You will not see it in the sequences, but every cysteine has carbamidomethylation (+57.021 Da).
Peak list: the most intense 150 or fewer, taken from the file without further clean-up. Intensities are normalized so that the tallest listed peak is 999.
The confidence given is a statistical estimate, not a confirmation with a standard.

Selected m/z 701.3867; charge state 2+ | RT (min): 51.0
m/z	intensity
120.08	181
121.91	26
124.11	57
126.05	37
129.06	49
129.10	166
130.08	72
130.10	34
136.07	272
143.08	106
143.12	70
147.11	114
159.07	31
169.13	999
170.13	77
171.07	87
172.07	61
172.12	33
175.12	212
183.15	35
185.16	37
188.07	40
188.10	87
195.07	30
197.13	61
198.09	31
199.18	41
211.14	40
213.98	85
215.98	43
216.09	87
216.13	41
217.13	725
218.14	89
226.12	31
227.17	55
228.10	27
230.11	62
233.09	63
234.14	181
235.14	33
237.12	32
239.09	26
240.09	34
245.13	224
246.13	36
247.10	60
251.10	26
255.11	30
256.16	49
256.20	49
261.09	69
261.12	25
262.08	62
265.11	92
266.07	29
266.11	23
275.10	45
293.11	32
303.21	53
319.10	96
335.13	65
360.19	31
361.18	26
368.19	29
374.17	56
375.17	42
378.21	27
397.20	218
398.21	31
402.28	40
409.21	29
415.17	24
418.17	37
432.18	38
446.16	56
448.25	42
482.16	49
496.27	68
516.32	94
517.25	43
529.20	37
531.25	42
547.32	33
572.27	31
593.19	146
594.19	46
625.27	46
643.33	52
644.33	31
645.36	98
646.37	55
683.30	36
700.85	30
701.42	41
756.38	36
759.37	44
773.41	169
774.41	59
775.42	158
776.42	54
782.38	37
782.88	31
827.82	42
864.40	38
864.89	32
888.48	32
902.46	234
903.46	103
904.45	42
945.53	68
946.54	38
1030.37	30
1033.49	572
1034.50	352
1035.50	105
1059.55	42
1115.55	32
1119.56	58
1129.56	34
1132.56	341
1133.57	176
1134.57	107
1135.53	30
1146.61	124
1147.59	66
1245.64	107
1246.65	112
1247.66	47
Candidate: AAISNGIEVVSVSR (90%)
Mods: none | Share of listed intensity explained: 7% | Precursor neutral mass: 1400.759 Da
Labelled peaks: b2 (143.08), y1 (175.12), b3 (256.16), y4 (448.25), y5 (547.32), b8 (756.38), y7 (775.42), y7 M+1 (776.42), y9 (945.53), y11-NH3 (1129.56)
Probably co-isolated: LMEYGNM(ox)LVMEQENVKR, charge 3, m/z 700.67; its peaks: b2 (245.13), y2 (303.21), b3 (374.17), y3 (402.28), y4 (516.32), y5 (645.36), y7 (902.46), y8 (1033.49), y9 (1132.56), y10 (1245.64)

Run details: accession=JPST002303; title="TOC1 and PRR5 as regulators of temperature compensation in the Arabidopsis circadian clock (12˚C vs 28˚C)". Species: Arabidopsis thaliana. Proteins were cut into peptides with trypsin. MS instrument: Orbitrap Exploris 480 | fragmentation: HCD.